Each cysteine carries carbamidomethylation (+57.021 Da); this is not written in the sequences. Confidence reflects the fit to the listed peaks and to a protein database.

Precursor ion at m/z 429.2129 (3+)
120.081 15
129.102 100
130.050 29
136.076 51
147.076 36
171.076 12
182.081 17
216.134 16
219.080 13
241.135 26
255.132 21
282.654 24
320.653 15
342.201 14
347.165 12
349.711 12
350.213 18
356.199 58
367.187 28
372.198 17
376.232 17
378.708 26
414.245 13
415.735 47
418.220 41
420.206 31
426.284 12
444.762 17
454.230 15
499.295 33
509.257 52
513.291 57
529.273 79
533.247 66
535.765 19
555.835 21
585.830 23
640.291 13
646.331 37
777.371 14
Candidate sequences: {"SQRHMIDGRW": "99%"}
Modifications: none
Monoisotopic mass: 1284.6146 Da
Matched intensity: 25%
Cleavages seen: 6 of 9
Protein match: TAR DNA-binding protein 43 (TARDBP, Q13148)
Location: 163-172
Organism: Homo sapiens
Measured neutral mass: 1284.617 Da
What each peak is:
120.081 15 unknown
129.102 100 unknown
130.050 29 unknown
136.076 51 unknown
147.076 36 unknown
171.076 12 unknown
182.081 17 unknown
216.134 16 unknown
219.080 13 unknown
241.135 26 unknown
255.132 21 b4(2+)
282.654 24 unknown
320.653 15 b5(2+)
342.201 14 unknown
347.165 12 unknown
349.711 12 unknown
350.213 18 unknown
356.199 58 unknown
367.187 28 unknown
372.198 17 b3
376.232 17 unknown
378.708 26 unknown
414.245 13 unknown
415.735 47 unknown
418.220 41 y3
420.206 31 unknown
426.284 12 unknown
444.762 17 unknown
454.230 15 unknown
499.295 33 unknown
509.257 52 b4
513.291 57 unknown
529.273 79 unknown
533.247 66 y4
535.765 19 y8(2+)
555.835 21 unknown
585.830 23 unknown
640.291 13 b5
646.331 37 y5
777.371 14 y6

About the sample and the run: Origin (species): Homo sapiens. Conditions of this sample: strain: HEK 293T; extract: chymotrypsin digest. Digestion was done with chymotrypsin. Precursors were fragmented using HCD; instrument: Q Exactive.